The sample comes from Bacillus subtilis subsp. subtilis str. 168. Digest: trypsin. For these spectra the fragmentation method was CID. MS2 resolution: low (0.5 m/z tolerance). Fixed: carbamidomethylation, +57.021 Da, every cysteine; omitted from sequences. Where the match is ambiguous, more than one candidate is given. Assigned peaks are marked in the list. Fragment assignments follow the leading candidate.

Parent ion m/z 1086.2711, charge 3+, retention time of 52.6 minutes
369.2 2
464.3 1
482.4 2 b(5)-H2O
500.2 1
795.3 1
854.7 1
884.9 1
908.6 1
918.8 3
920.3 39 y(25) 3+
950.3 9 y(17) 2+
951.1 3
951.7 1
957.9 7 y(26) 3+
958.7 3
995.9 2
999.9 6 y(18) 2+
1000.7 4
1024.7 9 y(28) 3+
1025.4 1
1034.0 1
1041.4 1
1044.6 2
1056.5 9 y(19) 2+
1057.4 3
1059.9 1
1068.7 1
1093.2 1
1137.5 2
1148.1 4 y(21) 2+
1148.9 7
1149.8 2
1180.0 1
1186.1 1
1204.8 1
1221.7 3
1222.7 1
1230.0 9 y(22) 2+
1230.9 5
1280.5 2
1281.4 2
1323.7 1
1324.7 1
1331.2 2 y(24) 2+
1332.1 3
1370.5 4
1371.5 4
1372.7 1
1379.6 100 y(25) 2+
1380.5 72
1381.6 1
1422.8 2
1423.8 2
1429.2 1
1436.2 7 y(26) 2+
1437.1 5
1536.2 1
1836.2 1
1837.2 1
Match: SVSLLPTTYIAIVPKSSIVPRMTQASDIIR (strong, 90%)
Chemical formula: C146H250N38O43S
Calculated mass: 3255.8265 Da
Mass error: -10.7 ppm
Intensity explained: 55%
Bonds covered: 9 of 29
Protein: Lactate utilization protein C (lutC, O32259)
Organism: Bacillus subtilis
Stretches of unproven order: S1-V2, S3-L4, I10-A11, P14-R30